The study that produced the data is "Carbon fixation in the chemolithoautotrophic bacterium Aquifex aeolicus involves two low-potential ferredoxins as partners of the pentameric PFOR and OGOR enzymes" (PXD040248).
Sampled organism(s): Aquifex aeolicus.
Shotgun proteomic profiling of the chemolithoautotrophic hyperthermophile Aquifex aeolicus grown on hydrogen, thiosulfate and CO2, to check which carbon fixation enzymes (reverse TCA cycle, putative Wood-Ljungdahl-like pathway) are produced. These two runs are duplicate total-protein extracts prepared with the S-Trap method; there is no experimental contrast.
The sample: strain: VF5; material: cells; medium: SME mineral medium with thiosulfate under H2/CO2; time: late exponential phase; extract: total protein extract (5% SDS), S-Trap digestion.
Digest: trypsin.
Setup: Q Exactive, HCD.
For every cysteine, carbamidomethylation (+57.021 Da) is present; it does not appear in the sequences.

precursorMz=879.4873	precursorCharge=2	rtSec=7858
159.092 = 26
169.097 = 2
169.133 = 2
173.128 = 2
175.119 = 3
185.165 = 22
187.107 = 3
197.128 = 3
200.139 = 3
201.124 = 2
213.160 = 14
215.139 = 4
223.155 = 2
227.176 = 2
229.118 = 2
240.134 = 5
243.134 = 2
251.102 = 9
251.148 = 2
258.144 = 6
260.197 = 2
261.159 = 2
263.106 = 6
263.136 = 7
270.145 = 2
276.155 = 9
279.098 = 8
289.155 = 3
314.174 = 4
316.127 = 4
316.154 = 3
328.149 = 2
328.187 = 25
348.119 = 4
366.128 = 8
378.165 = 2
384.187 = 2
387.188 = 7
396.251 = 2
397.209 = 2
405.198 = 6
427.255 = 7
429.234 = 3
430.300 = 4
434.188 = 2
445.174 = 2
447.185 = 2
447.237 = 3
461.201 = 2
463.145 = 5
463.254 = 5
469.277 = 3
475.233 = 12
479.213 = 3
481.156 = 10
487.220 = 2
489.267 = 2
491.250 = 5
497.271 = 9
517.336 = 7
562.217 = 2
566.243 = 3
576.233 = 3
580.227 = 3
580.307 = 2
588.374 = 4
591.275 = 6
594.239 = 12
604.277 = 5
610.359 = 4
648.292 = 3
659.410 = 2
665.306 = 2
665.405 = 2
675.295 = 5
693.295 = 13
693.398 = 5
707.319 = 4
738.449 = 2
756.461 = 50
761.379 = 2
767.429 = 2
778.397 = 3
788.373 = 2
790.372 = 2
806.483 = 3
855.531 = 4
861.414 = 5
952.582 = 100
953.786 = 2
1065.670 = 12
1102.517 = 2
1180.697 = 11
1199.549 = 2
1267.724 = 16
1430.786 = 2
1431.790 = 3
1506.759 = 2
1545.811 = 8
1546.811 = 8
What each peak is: internal PA = 169.097, internal PV-CO = 169.133, a(2) = 185.165, internal PV = 197.128, internal DL-CO = 201.124, b(2) = 213.160, internal II = 227.176, internal DL = 229.118, internal PAA = 240.134, internal YS = 251.102, internal SGI = 258.144, y(2) = 260.197, internal DY = 279.098, b(3) = 328.187, internal DYS-H2O = 348.119, internal DYS = 366.128, internal VDY = 378.165, internal PAASG = 384.187, y(4) = 430.300, a(4) = 463.254, internal YSDL = 479.213, internal DYSD = 481.156, b(4) = 491.250, internal PAASGI = 497.271, y(5) = 517.336, y(6) = 588.374, y(7) = 659.410, b(6)-H2O = 675.295, y(8)-H2O = 738.449, y(8) = 756.461, b(7)-H2O = 788.373, y(9) = 855.531, y(10) = 952.582, y(11) = 1065.670, y(12) = 1180.697, y(13) = 1267.724, y(14) = 1430.786, y(14) 13C = 1431.790, y(15) = 1545.811, y(15) 13C = 1546.811
Candidates, best first:
* IVDYSDLPVPAASGIIK, 0.99
PTMs: none
Elemental formula: C81H132N18O25
Calculated mass: 1756.9611 Da
Precursor error: -0.6 ppm
Explained intensity: 62%
Bonds covered: 13 of 16
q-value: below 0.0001
Source protein: N(4)-bis(aminopropyl)spermidine synthase (bpsA, O67635)
Location: 40-56
Species: Aquifex aeolicus
Neutral mass: 1756.960 Da
Residues the ladder does not order: I1-V2, G14-I15, I16-K17